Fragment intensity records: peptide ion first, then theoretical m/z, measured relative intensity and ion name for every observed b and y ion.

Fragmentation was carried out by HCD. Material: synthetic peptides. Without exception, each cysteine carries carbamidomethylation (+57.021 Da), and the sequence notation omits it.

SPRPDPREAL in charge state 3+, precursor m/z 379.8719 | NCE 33
BEGIN PEAKS
132.102 | 20 y1
171.100 | 2 b3++
185.092 | 1 b2
203.139 | 2 y2
277.140 | 2 b5++
293.171 | 3 y5++
341.193 | 8 b3
399.211 | 1 y7++
403.717 | 7 b7++
438.246 | 1 b4
468.238 | 13 b8++
477.262 | 7 y8++
488.283 | 5 y4
503.757 | 5 b9++
525.788 | 19 y9++
553.273 | 100 b5
585.336 | 85 y5
650.326 | 1 b6
797.415 | 2 y7
END PEAKS

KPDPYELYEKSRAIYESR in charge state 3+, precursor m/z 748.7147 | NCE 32
BEGIN PEAKS
175.119 | 6 y1
226.155 | 9 b2
262.151 | 22 y2
341.182 | 18 b3
554.257 | 1 y4
555.307 | 6 y9++
619.828 | 1 y10++
667.341 | 1 y5
701.360 | 4 y11++
738.378 | 2 y6
757.902 | 10 y12++
822.423 | 9 y13++
903.955 | 6 y14++
927.475 | 2 b15++
952.481 | 100 y15++
991.997 | 6 b16++
1009.995 | 16 y16++
1058.521 | 35 y17++
1109.606 | 2 y9
END PEAKS

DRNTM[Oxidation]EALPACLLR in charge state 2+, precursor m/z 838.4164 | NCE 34
BEGIN PEAKS
175.119 | 100 y1
272.135 | 15 b2
288.203 | 13 y2
401.287 | 6 y3
632.355 | 6 y5
729.408 | 57 y6
780.903 | 39 y13++
842.492 | 14 y7
913.529 | 30 y8
947.425 | 14 b8
1042.571 | 13 y9
END PEAKS

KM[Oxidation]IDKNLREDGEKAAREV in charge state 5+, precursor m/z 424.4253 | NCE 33
BEGIN PEAKS
118.086 | 17 y1
195.114 | 13 b3++
273.156 | 7 y5++
276.138 | 7 b2
316.675 | 1 b5++
337.203 | 15 y6++
382.210 | 1 b9+++
389.222 | 5 b3
401.725 | 1 y7++
403.230 | 19 y3
420.549 | 6 y11+++
420.552 | 6 b10+++
430.235 | 26 y8++
430.239 | 26 b7++
439.559 | 2 b11+++
458.244 | 27 y12+++
474.267 | 99 y4
482.573 | 3 b12+++
487.749 | 5 y9++
496.258 | 31 y13+++
504.249 | 7 b4
538.957 | 9 y14+++
545.304 | 100 y5
552.270 | 2 y10++
577.299 | 18 y15+++
630.321 | 4 y11++
630.324 | 4 b10++
632.344 | 2 b5
658.835 | 3 b11++
673.399 | 7 y6
686.863 | 2 y12++
723.356 | 2 b12++
743.884 | 4 y13++
END PEAKS

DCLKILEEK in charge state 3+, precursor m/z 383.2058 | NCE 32
BEGIN PEAKS
147.113 | 100 y1
259.645 | 4 y4++
276.065 | 52 b2
276.155 | 59 y2
380.234 | 14 y6++
389.149 | 16 b3
405.198 | 42 y3
436.776 | 3 y7++
518.282 | 76 y4
630.328 | 15 b5
631.366 | 61 y5
759.461 | 24 y6
END PEAKS

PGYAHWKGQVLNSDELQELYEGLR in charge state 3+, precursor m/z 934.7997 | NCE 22
BEGIN PEAKS
155.081 | 10 b2
175.119 | 28 y1
345.224 | 40 y3
474.267 | 31 y4
526.241 | 19 b5
562.785 | 22 b10++
619.327 | 70 b11++
637.330 | 59 y5
676.349 | 39 b12++
719.865 | 30 b13++
750.414 | 39 y6
777.378 | 57 b14++
840.415 | 28 b7
841.900 | 59 b15++
879.457 | 55 y7
898.442 | 100 b16++
962.471 | 59 b17++
1007.516 | 83 y8
1026.992 | 50 b18++
1083.534 | 45 b19++
1120.600 | 28 y9
1139.079 | 25 y19++
1207.609 | 23 y20++
1565.744 | 24 y13
END PEAKS

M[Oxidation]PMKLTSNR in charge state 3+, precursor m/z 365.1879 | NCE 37
BEGIN PEAKS
175.119 | 64 y1
245.095 | 34 b2
289.162 | 12 y2
359.714 | 9 y6++
376.194 | 51 y3
477.242 | 100 y4
590.326 | 88 y5
718.421 | 71 y6
END PEAKS